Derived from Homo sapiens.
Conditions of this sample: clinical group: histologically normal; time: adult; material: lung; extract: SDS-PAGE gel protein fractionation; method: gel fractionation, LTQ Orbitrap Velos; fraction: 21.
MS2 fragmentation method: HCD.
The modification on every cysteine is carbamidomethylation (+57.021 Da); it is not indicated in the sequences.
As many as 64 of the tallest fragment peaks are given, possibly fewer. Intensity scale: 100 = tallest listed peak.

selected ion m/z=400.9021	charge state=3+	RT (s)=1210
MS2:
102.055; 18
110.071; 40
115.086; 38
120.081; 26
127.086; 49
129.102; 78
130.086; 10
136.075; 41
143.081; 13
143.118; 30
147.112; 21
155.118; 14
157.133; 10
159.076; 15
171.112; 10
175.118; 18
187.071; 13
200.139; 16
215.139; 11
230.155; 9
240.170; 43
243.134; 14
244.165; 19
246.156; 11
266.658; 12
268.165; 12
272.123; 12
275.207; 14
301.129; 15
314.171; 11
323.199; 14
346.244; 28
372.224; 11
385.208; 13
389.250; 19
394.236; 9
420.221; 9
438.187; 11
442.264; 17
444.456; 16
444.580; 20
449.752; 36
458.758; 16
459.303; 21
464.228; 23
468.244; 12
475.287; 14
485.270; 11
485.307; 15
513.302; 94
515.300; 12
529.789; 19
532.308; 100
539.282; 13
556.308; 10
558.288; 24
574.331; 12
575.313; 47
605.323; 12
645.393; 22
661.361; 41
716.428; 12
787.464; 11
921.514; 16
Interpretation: (carb)-KLEAALGEAKK, probability 99%
Modifications: carbamylation on the N-terminus; Formula: C52H93N15O17; Error: -2.4 ppm; Bonds covered: 10 of 10; Protein match: Prelamin-A/C (LMNA, P02545); Residues: 171-181; Observed mass: 1199.684 Da; Order not shown by the fragments: none
Fragment ions: 147.112 = y1 +K, 275.207 = y2 +K, 346.244 = y3 +A, 475.287 = y4 +E, 532.308 = y5 +G, 266.658 = y5++, 645.393 = y6 +L, 323.199 = y6++, 716.428 = y7 +A, 787.464 = y8 +A, 394.236 = y8++, 458.758 = y9++ +E, 515.300 = y10++ +L, 485.270 = b4, 556.308 = b5 +A, 129.102 = y1-H2O, 130.086 = y1-NH3, 449.752 = y9-H2O++, 268.165 = b2-NH3, 468.244 = b4-NH3, 539.282 = b5-NH3, 272.123 = internal EAA, 314.171 = internal LEA, 385.208 = internal LEAA, 102.055 = imm. E